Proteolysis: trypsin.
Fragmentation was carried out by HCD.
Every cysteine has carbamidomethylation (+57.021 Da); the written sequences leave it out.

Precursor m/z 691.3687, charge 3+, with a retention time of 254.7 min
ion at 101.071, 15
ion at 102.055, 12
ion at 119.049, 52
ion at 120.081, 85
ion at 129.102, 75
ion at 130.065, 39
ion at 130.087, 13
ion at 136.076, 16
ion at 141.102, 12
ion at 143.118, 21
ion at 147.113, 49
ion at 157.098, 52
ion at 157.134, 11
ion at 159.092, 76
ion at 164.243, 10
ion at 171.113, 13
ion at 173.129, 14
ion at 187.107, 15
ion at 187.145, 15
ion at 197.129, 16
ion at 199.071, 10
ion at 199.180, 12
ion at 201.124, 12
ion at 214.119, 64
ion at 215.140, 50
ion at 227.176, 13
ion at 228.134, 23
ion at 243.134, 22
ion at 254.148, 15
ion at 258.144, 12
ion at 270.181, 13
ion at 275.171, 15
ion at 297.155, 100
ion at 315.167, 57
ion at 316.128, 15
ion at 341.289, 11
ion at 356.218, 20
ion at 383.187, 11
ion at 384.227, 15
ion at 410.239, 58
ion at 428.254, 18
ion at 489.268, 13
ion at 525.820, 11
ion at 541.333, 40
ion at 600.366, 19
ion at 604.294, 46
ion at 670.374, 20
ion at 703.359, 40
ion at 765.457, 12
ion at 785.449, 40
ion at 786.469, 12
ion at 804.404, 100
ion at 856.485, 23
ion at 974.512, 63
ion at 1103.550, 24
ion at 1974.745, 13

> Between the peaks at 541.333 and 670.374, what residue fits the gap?
The distance between the peaks is 129.041, which fits the residue mass of glutamate (E), 129.043.

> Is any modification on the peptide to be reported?
Yes, this peptide has carbamylation on the N-terminus.

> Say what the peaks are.
imm(Q): 101.071
imm(E): 102.055
y1-H2O: 129.102
y1-NH3: 130.087
int(GL-CO): 143.118
y1: 147.113
imm(W): 159.092
int(GL): 171.113
int(TV-CO): 173.129
int(LT-CO): 187.145
int(LT-H2O): 197.129
int(LI-CO): 199.180
int(TV): 201.124
b2: 214.119
int(LT): 215.140
int(LI): 227.176
int(VQ): 228.134
int(IE): 243.134
y2-NH3: 258.144
y2: 275.171
b3-H2O: 297.155
b3: 315.167
int(WE): 316.128
int(LIE): 356.218
b4-H2O: 410.239
b4: 428.254
y4: 489.268
b5: 541.333
y5: 604.294
b6: 670.374
y6: 703.359
b7-H2O: 765.457
y7: 804.404
y9: 974.512
y10: 1103.550

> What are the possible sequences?
(+43.01)-GLTLIELWEGLTVDDVQK (99%)

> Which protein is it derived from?
Succinyl-CoA:3-ketoacid coenzyme A transferase 1, mitochondrial (OXCT1, P55809), residues 483 to 500.

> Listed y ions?
y1, y2, y4, y5, y6, y7, y9 and y10.